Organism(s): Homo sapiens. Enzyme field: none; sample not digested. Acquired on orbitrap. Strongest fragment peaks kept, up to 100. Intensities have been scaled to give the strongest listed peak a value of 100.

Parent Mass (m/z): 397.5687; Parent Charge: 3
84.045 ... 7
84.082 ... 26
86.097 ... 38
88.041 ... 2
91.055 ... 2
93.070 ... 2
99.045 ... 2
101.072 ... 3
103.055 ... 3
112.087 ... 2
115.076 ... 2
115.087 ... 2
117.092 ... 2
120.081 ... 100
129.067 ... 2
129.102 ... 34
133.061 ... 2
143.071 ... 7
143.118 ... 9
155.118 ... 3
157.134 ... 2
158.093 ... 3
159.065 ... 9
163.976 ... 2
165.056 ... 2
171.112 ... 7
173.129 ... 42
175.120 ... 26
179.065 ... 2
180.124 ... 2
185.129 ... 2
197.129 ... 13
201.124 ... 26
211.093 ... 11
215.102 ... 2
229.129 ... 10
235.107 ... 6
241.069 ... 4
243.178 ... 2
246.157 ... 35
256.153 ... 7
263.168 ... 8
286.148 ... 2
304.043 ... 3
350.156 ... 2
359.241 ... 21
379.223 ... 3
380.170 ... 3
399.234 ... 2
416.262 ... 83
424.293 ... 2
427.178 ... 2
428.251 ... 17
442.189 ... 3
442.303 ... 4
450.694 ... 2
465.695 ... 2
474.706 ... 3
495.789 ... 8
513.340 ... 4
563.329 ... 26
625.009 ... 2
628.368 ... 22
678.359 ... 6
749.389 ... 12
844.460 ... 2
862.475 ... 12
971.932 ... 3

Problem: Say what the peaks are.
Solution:
mz,ion
175.12,y1
246.16,y2
359.24,y3
180.12,y3++
416.26,y4
563.33,y5
678.36,y6
749.39,y7
862.48,y8
495.79,y9++
201.12,b2
442.30,b4
513.34,b5
628.37,b6
158.09,y1-NH3
229.13,y2-NH3
399.23,y4-NH3
844.46,y8-H2O
424.29,b4-H2O
173.13,a2
143.12,internal GL-CO
157.13,internal LA-CO
171.11,internal GL
185.13,internal LA
428.25,internal KLAD
84.08,imm. K-NH3
86.10,imm. L/I
88.04,imm. D
112.09,imm. R-NH3
120.08,imm. F

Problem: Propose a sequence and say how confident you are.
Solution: TVKLADFGLAR
ID confidence: secure, 99%

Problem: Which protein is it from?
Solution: Cyclin-dependent kinase 4 (CDK4, P11802), residues 153 to 163.